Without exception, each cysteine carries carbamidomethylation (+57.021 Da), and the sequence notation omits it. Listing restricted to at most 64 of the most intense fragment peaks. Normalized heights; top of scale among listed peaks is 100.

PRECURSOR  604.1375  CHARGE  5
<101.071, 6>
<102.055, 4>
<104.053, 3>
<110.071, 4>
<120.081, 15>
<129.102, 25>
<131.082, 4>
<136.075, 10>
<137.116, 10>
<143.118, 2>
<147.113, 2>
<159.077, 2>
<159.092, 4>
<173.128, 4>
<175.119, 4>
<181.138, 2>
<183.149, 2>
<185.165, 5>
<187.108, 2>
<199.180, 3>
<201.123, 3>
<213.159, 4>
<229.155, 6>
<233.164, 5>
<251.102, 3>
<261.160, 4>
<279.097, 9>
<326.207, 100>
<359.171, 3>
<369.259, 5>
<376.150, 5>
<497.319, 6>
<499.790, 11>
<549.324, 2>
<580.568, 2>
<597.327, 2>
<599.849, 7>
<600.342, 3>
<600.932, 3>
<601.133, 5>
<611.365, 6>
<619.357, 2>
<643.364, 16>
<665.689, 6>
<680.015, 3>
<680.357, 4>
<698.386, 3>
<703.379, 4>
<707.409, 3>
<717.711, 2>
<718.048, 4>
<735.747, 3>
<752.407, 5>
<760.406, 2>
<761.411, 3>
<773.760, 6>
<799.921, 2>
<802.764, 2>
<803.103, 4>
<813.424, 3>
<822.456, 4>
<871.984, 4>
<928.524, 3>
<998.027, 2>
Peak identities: 175.119 y1, 499.790 y9++, 549.324 y10++, 599.849 y11++, 643.364 y12++, 707.409 y13++, 822.456 y15++, 871.984 y16++, 928.524 y17++, 619.357 y17+++, 773.760 y21+++, 802.764 y22+++, 369.259 b3, 497.319 b4, 611.365 b5, 698.386 b6, 813.424 b7, 101.071 imm(Q), 102.055 imm(E), 136.075 imm(Y), 803.103 y22+++ isotope
Putative peptide: RIVQNSN(+0.98)GYKIVTEKSTVPVRAAESIR [very high, 98%]
Mass error: +1.5 ppm; Share of listed intensity explained: 28%; From protein: UDP-glucose 6-dehydrogenase (UGDH, O60701); Position in protein: 115-141; Species: Homo sapiens; Measured neutral mass: 3015.651 Da

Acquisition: Biological source: Homo sapiens. Sample conditions: strain: MCF-7; material: cell lysate; method: SILAC, Q Exactive; silac pair: MCF-7 vs MCF-7 control. Digestion enzyme: trypsin. Fragmentation = HCD.